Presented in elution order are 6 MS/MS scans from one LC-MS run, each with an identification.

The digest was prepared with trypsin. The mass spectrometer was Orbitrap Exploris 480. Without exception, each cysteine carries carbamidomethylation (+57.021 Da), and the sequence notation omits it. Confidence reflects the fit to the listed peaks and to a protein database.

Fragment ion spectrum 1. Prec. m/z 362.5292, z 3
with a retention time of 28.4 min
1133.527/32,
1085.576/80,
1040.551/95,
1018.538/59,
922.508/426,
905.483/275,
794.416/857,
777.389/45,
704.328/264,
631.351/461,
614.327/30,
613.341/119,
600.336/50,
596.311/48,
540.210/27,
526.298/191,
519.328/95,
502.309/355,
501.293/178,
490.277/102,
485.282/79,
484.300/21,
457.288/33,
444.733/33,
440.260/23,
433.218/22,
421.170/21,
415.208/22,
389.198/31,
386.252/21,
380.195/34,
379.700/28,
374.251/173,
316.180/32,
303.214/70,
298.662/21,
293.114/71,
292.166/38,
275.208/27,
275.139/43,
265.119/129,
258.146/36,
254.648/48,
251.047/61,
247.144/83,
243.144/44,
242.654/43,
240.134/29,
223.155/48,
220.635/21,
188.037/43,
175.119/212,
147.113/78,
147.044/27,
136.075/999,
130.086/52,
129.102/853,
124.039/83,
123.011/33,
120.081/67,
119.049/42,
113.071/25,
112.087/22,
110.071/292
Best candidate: YKYEQAKR [secure]
Elemental formula: C49H76N14O14 | Precursor mass error: -0.7 ppm
Ion assignments:
1133.527/32 <n/a>,
1085.576/80 <precursor>,
1040.551/95 <n/a>,
1018.538/59 <n/a>,
922.508/426 <y7>,
905.483/275 <y7-NH3>,
794.416/857 <y6>,
777.389/45 <y6-NH3>,
704.328/264 <n/a>,
631.351/461 <y5>,
614.327/30 <y5-NH3>,
613.341/119 <y5-H2O>,
600.336/50 <n/a>,
596.311/48 <n/a>,
540.210/27 <n/a>,
526.298/191 <n/a>,
519.328/95 <n/a>,
502.309/355 <y4>,
501.293/178 <n/a>,
490.277/102 <n/a>,
485.282/79 <y4-NH3>,
484.300/21 <y4-H2O>,
457.288/33 <n/a>,
444.733/33 <n/a>,
440.260/23 <n/a>,
433.218/22 <n/a>,
421.170/21 <int YEQ>,
415.208/22 <n/a>,
389.198/31 <y6-NH3++>,
386.252/21 <n/a>,
380.195/34 <n/a>,
379.700/28 <n/a>,
374.251/173 <y3>,
316.180/32 <y5++>,
303.214/70 <y2>,
298.662/21 <n/a>,
293.114/71 <int YE>,
292.166/38 <b2>,
275.208/27 <n/a>,
275.139/43 <b2-NH3>,
265.119/129 <int YE-CO>,
258.146/36 <n/a>,
254.648/48 <n/a>,
251.047/61 <n/a>,
247.144/83 <n/a>,
243.144/44 <y4-NH3++>,
242.654/43 <n/a>,
240.134/29 <n/a>,
223.155/48 <n/a>,
220.635/21 <n/a>,
188.037/43 <n/a>,
175.119/212 <y1>,
147.113/78 <n/a>,
147.044/27 <n/a>,
136.075/999 <Imm-Y>,
130.086/52 <n/a>,
129.102/853 <n/a>,
124.039/83 <n/a>,
123.011/33 <n/a>,
120.081/67 <n/a>,
119.049/42 <n/a>,
113.071/25 <n/a>,
112.087/22 <Imm-R-NH3>,
110.071/292 <n/a>

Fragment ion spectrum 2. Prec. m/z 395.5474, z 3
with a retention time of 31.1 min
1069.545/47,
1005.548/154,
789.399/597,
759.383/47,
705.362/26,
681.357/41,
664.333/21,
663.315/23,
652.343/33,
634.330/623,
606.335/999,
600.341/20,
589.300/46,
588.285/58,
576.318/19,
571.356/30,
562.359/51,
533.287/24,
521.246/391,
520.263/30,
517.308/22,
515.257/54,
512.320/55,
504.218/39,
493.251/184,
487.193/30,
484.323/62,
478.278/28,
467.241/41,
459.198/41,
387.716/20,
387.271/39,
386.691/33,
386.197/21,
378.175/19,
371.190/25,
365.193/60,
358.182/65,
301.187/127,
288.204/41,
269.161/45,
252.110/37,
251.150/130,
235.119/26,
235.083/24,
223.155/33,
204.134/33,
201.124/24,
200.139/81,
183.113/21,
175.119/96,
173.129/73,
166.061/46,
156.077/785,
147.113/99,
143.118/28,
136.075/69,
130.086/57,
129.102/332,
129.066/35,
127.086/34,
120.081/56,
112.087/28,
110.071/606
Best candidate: NHPHQSPVLR [probable]
Elemental formula: C51H81N19O14 | Precursor mass error: -0.6 ppm
Ion assignments:
1069.545/47 <n/a>,
1005.548/154 <n/a>,
789.399/597 <n/a>,
759.383/47 <n/a>,
705.362/26 <n/a>,
681.357/41 <n/a>,
664.333/21 <n/a>,
663.315/23 <n/a>,
652.343/33 <n/a>,
634.330/623 <n/a>,
606.335/999 <n/a>,
600.341/20 <n/a>,
589.300/46 <n/a>,
588.285/58 <n/a>,
576.318/19 <n/a>,
571.356/30 <y5>,
562.359/51 <n/a>,
533.287/24 <n/a>,
521.246/391 <n/a>,
520.263/30 <n/a>,
517.308/22 <n/a>,
515.257/54 <n/a>,
512.320/55 <n/a>,
504.218/39 <n/a>,
493.251/184 <n/a>,
487.193/30 <n/a>,
484.323/62 <y4>,
478.278/28 <n/a>,
467.241/41 <n/a>,
459.198/41 <n/a>,
387.716/20 <n/a>,
387.271/39 <y3>,
386.691/33 <n/a>,
386.197/21 <n/a>,
378.175/19 <n/a>,
371.190/25 <n/a>,
365.193/60 <n/a>,
358.182/65 <n/a>,
301.187/127 <n/a>,
288.204/41 <y2>,
269.161/45 <n/a>,
252.110/37 <b2>,
251.150/130 <n/a>,
235.119/26 <n/a>,
235.083/24 <b2-NH3>,
223.155/33 <n/a>,
204.134/33 <n/a>,
201.124/24 <n/a>,
200.139/81 <n/a>,
183.113/21 <n/a>,
175.119/96 <y1>,
173.129/73 <n/a>,
166.061/46 <n/a>,
156.077/785 <n/a>,
147.113/99 <n/a>,
143.118/28 <n/a>,
136.075/69 <n/a>,
130.086/57 <n/a>,
129.102/332 <n/a>,
129.066/35 <n/a>,
127.086/34 <n/a>,
120.081/56 <n/a>,
112.087/28 <Imm-R-NH3>,
110.071/606 <Imm-H>

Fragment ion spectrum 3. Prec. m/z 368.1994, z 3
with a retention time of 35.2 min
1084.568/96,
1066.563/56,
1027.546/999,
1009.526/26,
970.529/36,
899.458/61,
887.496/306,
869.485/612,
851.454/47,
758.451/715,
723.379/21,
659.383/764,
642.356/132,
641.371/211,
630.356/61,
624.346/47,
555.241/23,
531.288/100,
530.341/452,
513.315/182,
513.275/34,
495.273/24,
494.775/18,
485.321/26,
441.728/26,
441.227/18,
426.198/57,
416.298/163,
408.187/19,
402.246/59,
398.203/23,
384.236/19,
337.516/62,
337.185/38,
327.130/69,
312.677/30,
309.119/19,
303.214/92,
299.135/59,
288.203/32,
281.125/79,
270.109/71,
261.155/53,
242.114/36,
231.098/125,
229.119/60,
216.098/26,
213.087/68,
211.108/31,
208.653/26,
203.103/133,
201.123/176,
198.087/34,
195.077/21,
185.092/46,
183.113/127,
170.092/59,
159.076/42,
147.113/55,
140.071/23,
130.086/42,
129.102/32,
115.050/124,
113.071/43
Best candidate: GGTEVENLRK [secure]
Elemental formula: C45H79N15O17 | Precursor mass error: -1.3 ppm
Ion assignments:
1084.568/96 <n/a>,
1066.563/56 <n/a>,
1027.546/999 <y9-H2O>,
1009.526/26 <n/a>,
970.529/36 <y8-H2O>,
899.458/61 <n/a>,
887.496/306 <y7>,
869.485/612 <y7-H2O>,
851.454/47 <n/a>,
758.451/715 <y6>,
723.379/21 <n/a>,
659.383/764 <y5>,
642.356/132 <y5-NH3>,
641.371/211 <y5-H2O>,
630.356/61 <n/a>,
624.346/47 <n/a>,
555.241/23 <b6-H2O>,
531.288/100 <n/a>,
530.341/452 <y4>,
513.315/182 <y4-NH3>,
513.275/34 <int ENLR>,
495.273/24 <n/a>,
494.775/18 <y8++>,
485.321/26 <n/a>,
441.728/26 <n/a>,
441.227/18 <n/a>,
426.198/57 <b5-H2O>,
416.298/163 <y3>,
408.187/19 <n/a>,
402.246/59 <n/a>,
398.203/23 <n/a>,
384.236/19 <int NLR>,
337.516/62 <n/a>,
337.185/38 <n/a>,
327.130/69 <b4-H2O>,
312.677/30 <n/a>,
309.119/19 <n/a>,
303.214/92 <y2>,
299.135/59 <n/a>,
288.203/32 <n/a>,
281.125/79 <n/a>,
270.109/71 <n/a>,
261.155/53 <n/a>,
242.114/36 <n/a>,
231.098/125 <int TE>,
229.119/60 <int EV>,
216.098/26 <b3>,
213.087/68 <int TE-H2O>,
211.108/31 <int EV-H2O>,
208.653/26 <y3++>,
203.103/133 <int TE-CO>,
201.123/176 <int EV-CO>,
198.087/34 <b3-H2O>,
195.077/21 <n/a>,
185.092/46 <n/a>,
183.113/127 <n/a>,
170.092/59 <n/a>,
159.076/42 <int GT>,
147.113/55 <y1>,
140.071/23 <n/a>,
130.086/42 <y1-NH3>,
129.102/32 <y1-H2O>,
115.050/124 <b2>,
113.071/43 <n/a>

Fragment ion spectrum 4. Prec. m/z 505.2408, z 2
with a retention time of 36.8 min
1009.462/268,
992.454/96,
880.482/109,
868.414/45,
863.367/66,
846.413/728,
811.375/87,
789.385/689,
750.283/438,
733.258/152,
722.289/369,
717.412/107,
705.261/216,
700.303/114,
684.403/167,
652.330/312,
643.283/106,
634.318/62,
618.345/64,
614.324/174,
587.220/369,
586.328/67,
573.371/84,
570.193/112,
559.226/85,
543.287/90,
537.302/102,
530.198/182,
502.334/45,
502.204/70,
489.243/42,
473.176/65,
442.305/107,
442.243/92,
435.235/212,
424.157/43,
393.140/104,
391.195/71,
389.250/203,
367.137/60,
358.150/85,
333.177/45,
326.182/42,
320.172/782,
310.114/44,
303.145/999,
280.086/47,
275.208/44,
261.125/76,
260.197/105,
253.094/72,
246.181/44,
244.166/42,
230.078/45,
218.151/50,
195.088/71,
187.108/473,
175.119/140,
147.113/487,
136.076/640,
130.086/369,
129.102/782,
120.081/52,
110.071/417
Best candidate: YGHDNYLK [secure]
Elemental formula: C46H64N12O14 | Precursor mass error: +0.5 ppm
Ion assignments:
1009.462/268 <n/a>,
992.454/96 <n/a>,
880.482/109 <n/a>,
868.414/45 <n/a>,
863.367/66 <b7>,
846.413/728 <y7>,
811.375/87 <n/a>,
789.385/689 <y6>,
750.283/438 <b6>,
733.258/152 <b6-NH3>,
722.289/369 <a6>,
717.412/107 <n/a>,
705.261/216 <n/a>,
700.303/114 <n/a>,
684.403/167 <n/a>,
652.330/312 <y5>,
643.283/106 <n/a>,
634.318/62 <y5-H2O>,
618.345/64 <n/a>,
614.324/174 <n/a>,
587.220/369 <b5>,
586.328/67 <n/a>,
573.371/84 <n/a>,
570.193/112 <b5-NH3>,
559.226/85 <a5>,
543.287/90 <n/a>,
537.302/102 <y4>,
530.198/182 <int HDNY>,
502.334/45 <n/a>,
502.204/70 <n/a>,
489.243/42 <n/a>,
473.176/65 <b4>,
442.305/107 <n/a>,
442.243/92 <n/a>,
435.235/212 <n/a>,
424.157/43 <int GHDN>,
393.140/104 <int DNY>,
391.195/71 <int NYL>,
389.250/203 <n/a>,
367.137/60 <int HDN>,
358.150/85 <b3>,
333.177/45 <n/a>,
326.182/42 <n/a>,
320.172/782 <n/a>,
310.114/44 <int GHD>,
303.145/999 <n/a>,
280.086/47 <n/a>,
275.208/44 <n/a>,
261.125/76 <n/a>,
260.197/105 <y2>,
253.094/72 <int HD>,
246.181/44 <n/a>,
244.166/42 <n/a>,
230.078/45 <int DN>,
218.151/50 <n/a>,
195.088/71 <int GH>,
187.108/473 <n/a>,
175.119/140 <n/a>,
147.113/487 <y1>,
136.076/640 <Imm-Y>,
130.086/369 <y1-NH3>,
129.102/782 <y1-H2O>,
120.081/52 <n/a>,
110.071/417 <Imm-H>

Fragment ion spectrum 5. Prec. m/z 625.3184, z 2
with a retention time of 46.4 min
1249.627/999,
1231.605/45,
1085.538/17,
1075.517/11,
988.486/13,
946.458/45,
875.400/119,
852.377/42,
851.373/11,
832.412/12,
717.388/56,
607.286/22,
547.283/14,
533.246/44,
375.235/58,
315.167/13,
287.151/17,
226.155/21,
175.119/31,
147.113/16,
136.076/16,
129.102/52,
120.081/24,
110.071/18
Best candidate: FRNDGLGDISR [secure]
Elemental formula: C52H84N18O18 | Precursor mass error: +0.9 ppm
Ion assignments:
1249.627/999 <precursor>,
1231.605/45 <n/a>,
1085.538/17 <y10-NH3>,
1075.517/11 <b10>,
988.486/13 <b9>,
946.458/45 <y9>,
875.400/119 <b8>,
852.377/42 <n/a>,
851.373/11 <n/a>,
832.412/12 <y8>,
717.388/56 <y7>,
607.286/22 <n/a>,
547.283/14 <y5>,
533.246/44 <b4>,
375.235/58 <y3>,
315.167/13 <n/a>,
287.151/17 <b2-NH3>,
226.155/21 <n/a>,
175.119/31 <y1>,
147.113/16 <n/a>,
136.076/16 <n/a>,
129.102/52 <n/a>,
120.081/24 <Imm-F>,
110.071/18 <n/a>

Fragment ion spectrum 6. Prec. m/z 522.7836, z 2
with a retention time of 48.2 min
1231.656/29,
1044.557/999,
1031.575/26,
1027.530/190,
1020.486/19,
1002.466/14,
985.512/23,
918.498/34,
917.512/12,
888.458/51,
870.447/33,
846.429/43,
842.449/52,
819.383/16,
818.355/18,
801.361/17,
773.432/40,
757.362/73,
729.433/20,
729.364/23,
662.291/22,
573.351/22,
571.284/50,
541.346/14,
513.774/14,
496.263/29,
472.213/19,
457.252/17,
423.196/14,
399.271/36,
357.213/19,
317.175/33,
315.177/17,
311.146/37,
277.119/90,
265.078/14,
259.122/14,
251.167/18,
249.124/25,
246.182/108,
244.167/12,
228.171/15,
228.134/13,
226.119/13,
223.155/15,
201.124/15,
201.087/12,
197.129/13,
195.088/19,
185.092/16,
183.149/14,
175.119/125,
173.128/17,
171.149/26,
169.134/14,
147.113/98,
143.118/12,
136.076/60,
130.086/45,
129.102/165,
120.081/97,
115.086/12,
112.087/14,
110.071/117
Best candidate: RDAEVWIR [probable]
Elemental formula: C46H73N15O13 | Precursor mass error: +1.4 ppm
Ion assignments:
1231.656/29 <n/a>,
1044.557/999 <precursor>,
1031.575/26 <n/a>,
1027.530/190 <n/a>,
1020.486/19 <n/a>,
1002.466/14 <n/a>,
985.512/23 <n/a>,
918.498/34 <n/a>,
917.512/12 <n/a>,
888.458/51 <y7>,
870.447/33 <b7>,
846.429/43 <n/a>,
842.449/52 <a7>,
819.383/16 <n/a>,
818.355/18 <n/a>,
801.361/17 <n/a>,
773.432/40 <y6>,
757.362/73 <b6>,
729.433/20 <n/a>,
729.364/23 <a6>,
662.291/22 <n/a>,
573.351/22 <y4>,
571.284/50 <b5>,
541.346/14 <n/a>,
513.774/14 <precursor-H2O++>,
496.263/29 <n/a>,
472.213/19 <b4>,
457.252/17 <y3-NH3>,
423.196/14 <n/a>,
399.271/36 <n/a>,
357.213/19 <n/a>,
317.175/33 <n/a>,
315.177/17 <a3>,
311.146/37 <n/a>,
277.119/90 <n/a>,
265.078/14 <n/a>,
259.122/14 <n/a>,
251.167/18 <n/a>,
249.124/25 <n/a>,
246.182/108 <n/a>,
244.167/12 <n/a>,
228.171/15 <n/a>,
228.134/13 <n/a>,
226.119/13 <n/a>,
223.155/15 <n/a>,
201.124/15 <n/a>,
201.087/12 <n/a>,
197.129/13 <n/a>,
195.088/19 <n/a>,
185.092/16 <n/a>,
183.149/14 <n/a>,
175.119/125 <y1>,
173.128/17 <n/a>,
171.149/26 <n/a>,
169.134/14 <n/a>,
147.113/98 <n/a>,
143.118/12 <n/a>,
136.076/60 <n/a>,
130.086/45 <n/a>,
129.102/165 <n/a>,
120.081/97 <n/a>,
115.086/12 <n/a>,
112.087/14 <Imm-R-NH3>,
110.071/117 <n/a>